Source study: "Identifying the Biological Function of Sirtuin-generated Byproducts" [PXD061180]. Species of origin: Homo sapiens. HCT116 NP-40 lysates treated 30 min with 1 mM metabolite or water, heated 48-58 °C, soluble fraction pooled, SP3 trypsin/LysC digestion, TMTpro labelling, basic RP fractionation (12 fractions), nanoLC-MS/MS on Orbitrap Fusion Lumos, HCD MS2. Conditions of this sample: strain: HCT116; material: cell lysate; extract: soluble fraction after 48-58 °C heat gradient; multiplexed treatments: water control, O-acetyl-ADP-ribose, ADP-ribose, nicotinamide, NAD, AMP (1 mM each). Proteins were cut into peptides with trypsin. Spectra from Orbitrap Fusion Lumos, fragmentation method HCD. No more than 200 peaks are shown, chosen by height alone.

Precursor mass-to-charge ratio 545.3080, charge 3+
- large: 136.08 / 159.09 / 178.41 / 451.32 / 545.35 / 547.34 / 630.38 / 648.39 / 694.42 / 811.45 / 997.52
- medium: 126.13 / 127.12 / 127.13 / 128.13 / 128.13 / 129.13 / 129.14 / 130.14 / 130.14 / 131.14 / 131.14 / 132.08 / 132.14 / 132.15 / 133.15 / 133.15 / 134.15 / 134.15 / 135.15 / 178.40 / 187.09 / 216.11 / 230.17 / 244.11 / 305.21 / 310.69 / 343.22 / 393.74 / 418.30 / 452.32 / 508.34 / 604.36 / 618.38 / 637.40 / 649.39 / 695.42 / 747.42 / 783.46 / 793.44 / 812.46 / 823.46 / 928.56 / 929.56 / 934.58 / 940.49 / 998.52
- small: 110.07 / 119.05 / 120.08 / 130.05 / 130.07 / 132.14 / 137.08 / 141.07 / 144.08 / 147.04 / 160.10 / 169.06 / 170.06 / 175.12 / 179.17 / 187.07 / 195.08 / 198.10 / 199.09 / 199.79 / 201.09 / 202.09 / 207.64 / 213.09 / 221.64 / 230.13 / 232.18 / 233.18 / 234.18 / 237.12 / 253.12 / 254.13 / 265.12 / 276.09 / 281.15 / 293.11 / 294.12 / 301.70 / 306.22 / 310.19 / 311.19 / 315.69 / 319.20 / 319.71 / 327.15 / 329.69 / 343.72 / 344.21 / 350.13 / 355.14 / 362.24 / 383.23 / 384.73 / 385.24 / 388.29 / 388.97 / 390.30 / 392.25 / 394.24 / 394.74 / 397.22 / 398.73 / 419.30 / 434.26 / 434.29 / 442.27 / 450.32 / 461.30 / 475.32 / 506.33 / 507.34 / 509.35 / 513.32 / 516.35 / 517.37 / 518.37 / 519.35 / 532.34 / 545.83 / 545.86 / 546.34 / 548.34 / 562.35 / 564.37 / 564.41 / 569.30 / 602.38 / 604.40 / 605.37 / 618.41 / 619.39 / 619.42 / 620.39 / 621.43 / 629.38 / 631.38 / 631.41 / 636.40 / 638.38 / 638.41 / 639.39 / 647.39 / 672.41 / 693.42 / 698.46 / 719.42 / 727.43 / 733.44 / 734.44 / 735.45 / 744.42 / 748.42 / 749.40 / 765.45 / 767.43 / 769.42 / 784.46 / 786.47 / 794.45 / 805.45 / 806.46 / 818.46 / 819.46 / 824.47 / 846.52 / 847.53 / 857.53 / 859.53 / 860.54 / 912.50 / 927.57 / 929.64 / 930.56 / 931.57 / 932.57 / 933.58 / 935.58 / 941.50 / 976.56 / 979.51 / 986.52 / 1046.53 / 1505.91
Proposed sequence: (tmtpro)-LETYEGWK(tmtpro)
Reliability: near certain, 99%
PTMs: a TMTpro tag on the N-terminus and a TMTpro tag on K8
Precursor error: +0.8 ppm
Matched intensity: 71%
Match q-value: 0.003
Neutral mass: 1632.902 Da
Order not fixed by the main ion series: none
Peak labels: 451.32 [y1]; 637.40 [y2]; 319.20 [y2 2+]; 694.42 [y3]; 823.46 [y4]; 986.52 [y5]; 418.30 [b1]; 547.34 [b2]; 648.39 [b3]; 811.45 [b4]; 940.49 [b5]; 997.52 [b6]; 434.29 [y1-NH3]; 619.39 [y2-H2O]; 310.69 [y2-NH3 2+]; 805.45 [y4-H2O]; 630.38 [b3-H2O]; 793.44 [b4-H2O]; 979.51 [b6-H2O]; 390.30 [a1]; 519.35 [a2]; 620.39 [a3]; 783.46 [a4]; 912.50 [a5]; 169.06 [internal-EG-H2O]; 187.07 [internal-EG]; 216.11 [internal-GW-CO]; 237.12 [internal-TY-CO]; 244.11 [internal-GW]; 265.12 [internal-TY]; 293.11 [internal-YE]; 350.13 [internal-YEG]; 136.08 [immonium Y]; 159.09 [immonium W]; 305.21 [whole tag]; 126.13 [reporter ion]; 127.12 [reporter ion]; 127.13 [reporter ion]; 128.13 [reporter ion]; 128.13 [reporter ion]; 129.13 [reporter ion]; 129.14 [reporter ion]; 130.14 [reporter ion]; 130.14 [reporter ion]; 131.14 [reporter ion]; 131.14 [reporter ion]; 132.14 [reporter ion]; 132.14 [reporter ion]; 132.15 [reporter ion]; 133.15 [reporter ion]; 133.15 [reporter ion]; 134.15 [reporter ion]; 134.15 [reporter ion]; 135.15 [reporter ion]; 137.08 [immonium Y isotope]; 160.10 [immonium W isotope]; 294.12 [internal-YE isotope]; 306.22 [whole tag isotope]; 311.19 [y2-NH3 2+ isotope]; 319.71 [y2 2+ isotope]; 419.30 [b1 isotope]; 452.32 [y1 isotope]; 548.34 [b2 isotope]; 631.38 [b3-H2O isotope]; 638.41 [y2 isotope]; 649.39 [b3 isotope]; 695.42 [y3 isotope]; 784.46 [a4 isotope]; 794.45 [b4-H2O isotope]; 806.46 [y4-H2O isotope]; 812.46 [b4 isotope]; 824.47 [y4 isotope]; 941.50 [b5 isotope]; 998.52 [b6 isotope]